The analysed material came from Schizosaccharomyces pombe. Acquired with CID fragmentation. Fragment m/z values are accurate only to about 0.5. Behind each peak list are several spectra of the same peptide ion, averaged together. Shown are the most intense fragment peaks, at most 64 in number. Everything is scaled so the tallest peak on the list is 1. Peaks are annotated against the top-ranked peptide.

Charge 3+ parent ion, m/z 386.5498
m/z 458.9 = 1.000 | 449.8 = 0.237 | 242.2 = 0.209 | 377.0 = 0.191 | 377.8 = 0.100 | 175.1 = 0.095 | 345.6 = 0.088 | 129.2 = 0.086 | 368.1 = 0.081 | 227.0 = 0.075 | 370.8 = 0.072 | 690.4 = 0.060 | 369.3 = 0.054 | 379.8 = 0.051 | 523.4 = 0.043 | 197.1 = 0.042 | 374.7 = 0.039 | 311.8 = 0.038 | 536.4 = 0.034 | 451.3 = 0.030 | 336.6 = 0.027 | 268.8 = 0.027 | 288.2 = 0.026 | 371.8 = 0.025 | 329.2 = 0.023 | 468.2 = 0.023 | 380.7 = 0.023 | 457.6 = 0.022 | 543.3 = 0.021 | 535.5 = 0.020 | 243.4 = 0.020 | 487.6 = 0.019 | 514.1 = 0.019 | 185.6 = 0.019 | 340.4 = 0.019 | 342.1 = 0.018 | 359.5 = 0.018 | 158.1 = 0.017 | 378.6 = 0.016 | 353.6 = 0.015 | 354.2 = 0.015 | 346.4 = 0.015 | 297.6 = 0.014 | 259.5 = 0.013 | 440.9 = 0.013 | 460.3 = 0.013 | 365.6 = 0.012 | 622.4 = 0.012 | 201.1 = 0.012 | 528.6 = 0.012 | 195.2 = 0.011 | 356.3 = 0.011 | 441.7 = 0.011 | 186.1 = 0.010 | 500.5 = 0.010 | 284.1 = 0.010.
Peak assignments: 175.1 y1 | 242.2 b2 | 268.8 y4^2+ | 288.2 y2 | 311.8 b6^2+ | 345.6 y6^2+ | 449.8 y8-H2O^2+ | 451.3 b4-NH3 | 458.9 y8^2+ | 468.2 b4 | 536.4 y4 | 690.4 y6
Likeliest peptide: LKPEPGM[Oxidation]TLR
Confidence in the match: near certain, 99%
Calculated monoisotopic mass: 1156.6274 Da
Cleavages seen: 5 of 9
From protein: DNA-directed RNA polymerase II subunit rpb1 (rpb1, P36594)
Organism: Schizosaccharomyces pombe
Order taken from the database: L1-K2, P3-E4, P5-G6, M7-T8